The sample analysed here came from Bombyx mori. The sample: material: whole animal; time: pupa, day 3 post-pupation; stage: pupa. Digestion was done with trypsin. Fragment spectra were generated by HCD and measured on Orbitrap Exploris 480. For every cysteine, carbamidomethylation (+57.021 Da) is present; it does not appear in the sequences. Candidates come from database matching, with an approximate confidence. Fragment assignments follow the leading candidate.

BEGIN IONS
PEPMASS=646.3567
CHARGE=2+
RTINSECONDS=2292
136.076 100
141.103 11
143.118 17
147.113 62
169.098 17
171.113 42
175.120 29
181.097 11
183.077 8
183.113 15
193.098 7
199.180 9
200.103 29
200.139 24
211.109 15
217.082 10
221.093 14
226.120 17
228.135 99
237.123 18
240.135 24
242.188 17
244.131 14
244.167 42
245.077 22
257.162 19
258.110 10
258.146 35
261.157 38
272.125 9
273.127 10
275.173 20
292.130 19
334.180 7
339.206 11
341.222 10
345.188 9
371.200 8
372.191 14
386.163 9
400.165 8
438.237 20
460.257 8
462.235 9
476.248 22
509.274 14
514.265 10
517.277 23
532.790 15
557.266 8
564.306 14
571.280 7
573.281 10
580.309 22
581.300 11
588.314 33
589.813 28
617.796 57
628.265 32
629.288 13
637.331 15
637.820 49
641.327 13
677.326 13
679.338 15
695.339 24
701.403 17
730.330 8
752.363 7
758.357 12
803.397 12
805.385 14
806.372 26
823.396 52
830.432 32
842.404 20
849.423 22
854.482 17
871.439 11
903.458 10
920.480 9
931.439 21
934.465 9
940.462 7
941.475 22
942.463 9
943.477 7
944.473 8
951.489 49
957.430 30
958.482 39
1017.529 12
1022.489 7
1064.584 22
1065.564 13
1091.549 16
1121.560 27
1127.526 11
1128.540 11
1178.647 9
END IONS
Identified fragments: 136.076 is immonium Y, 228.135 is b2, 147.113 is y1, 823.396 is y7, 951.489 is y8, 258.146 is y2-17, 589.813 is y10(2+), 806.372 is y7-17, 200.139 is a2, 695.339 is y6, 476.248 is y8(2+), 1064.584 is y9, 580.309 is y5, 438.237 is y3, 275.173 is y2, 257.162 is y2-18, 854.482 is b8, 211.109 is b2-17, 532.790 is y9(2+), 805.385 is y7-18, 509.274 is y4, 372.191 is internal-KQD, 564.306 is b10-18(2+), 677.326 is y6-18, 1017.529 is b9, 581.300 is y10-17(2+), 341.222 is b3, 258.110 is internal-DAA, 934.465 is y8-17
Possible peptides:
- INLKQDAAYQK, very strong
Modified residues: none | Chemical formula: C57H94N16O18 | Theoretical neutral mass: 1290.6932 Da | Precursor error: +4.4 ppm | Bonds covered: 10 of 10 | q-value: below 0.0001 | Protein: Glucose-6-phosphate isomerase (778462, Q2F5I6) | Position in protein: 5-15 | Neutral mass: 1290.699 Da | Residues whose order the peaks leave open: none